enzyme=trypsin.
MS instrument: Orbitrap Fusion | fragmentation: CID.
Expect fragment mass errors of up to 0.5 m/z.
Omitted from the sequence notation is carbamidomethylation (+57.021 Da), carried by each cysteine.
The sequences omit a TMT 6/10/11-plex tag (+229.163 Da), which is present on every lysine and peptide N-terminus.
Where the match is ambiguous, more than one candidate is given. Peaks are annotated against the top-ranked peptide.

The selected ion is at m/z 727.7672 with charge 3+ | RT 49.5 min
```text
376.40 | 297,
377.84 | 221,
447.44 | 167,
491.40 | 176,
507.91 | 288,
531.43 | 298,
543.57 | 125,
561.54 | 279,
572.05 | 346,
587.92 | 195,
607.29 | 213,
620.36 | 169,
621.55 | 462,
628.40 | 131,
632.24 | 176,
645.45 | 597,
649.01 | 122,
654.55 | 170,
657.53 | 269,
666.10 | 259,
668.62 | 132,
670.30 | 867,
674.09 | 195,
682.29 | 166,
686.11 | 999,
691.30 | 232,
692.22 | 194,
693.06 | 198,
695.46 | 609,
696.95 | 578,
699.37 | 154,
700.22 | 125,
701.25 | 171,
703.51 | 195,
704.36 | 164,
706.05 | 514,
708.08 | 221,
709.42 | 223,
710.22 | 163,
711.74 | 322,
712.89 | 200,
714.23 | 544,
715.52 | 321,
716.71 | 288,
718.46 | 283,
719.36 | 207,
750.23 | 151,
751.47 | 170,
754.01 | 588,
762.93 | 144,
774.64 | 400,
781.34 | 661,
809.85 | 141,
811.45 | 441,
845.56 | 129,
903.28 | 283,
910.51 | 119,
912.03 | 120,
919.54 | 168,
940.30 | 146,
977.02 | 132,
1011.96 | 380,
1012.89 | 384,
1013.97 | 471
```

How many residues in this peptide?
Peptide length = 16 residues.

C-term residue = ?
K = lysine.

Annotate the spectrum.
| m/z | ion |
|---|---|
| 376.40 | y1 |
| 447.44 | y2 |
| 507.91 | b6++ |
| 572.05 | b8++ |
| 621.55 | b9++ |
| 649.01 | y11++ |
| 657.53 | y4 |
| 686.11 | b10++ |
| 714.23 | b11++ |
| 762.93 | b12++ |
| 811.45 | y6 |

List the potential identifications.
1. GPSKGEAGVEGPPLAK 0.99

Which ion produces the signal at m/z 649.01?
m/z 649.01, ion y11++, the last 11 residues (EAGVEGPPLAK), charge 2+.

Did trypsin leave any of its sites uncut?
Uncut after K4; total 1.

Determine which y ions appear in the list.
y1, y2, y4, y6 and y11.

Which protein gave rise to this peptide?
Caskin-1 (CASKIN1, Q8WXD9), residues 1102 to 1117.